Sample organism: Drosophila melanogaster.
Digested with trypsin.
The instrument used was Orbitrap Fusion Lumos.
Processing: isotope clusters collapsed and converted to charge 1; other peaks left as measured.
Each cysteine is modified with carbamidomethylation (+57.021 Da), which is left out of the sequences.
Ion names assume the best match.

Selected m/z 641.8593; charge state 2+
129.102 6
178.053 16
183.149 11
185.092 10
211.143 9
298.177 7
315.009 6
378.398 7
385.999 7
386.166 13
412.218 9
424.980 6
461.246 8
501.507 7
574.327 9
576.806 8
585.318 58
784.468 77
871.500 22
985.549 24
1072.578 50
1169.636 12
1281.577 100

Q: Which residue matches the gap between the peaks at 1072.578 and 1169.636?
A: The gap amounts to 97.058; the matching residue is proline (P) at residue mass 97.053.

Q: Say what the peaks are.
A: 183.149 a2, 185.092 internal PS, 211.143 b2, 298.177 b3, 386.166 internal PSNS, 412.218 b4, 461.246 y4, 574.327 y5, 576.806 y11-NH3++, 585.318 y11++, 784.468 y7, 871.500 y8, 985.549 y9, 1072.578 y10, 1169.636 y11

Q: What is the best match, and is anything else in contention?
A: LPSNSPLLTGQR
Estimated confidence: very high

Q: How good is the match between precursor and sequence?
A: The m/z should be 641.8593 in theory, so the error is 0.0 ppm.

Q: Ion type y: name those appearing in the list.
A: y4, y5, y7, y8, y9, y10 and y11.

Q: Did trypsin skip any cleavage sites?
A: No missed sites.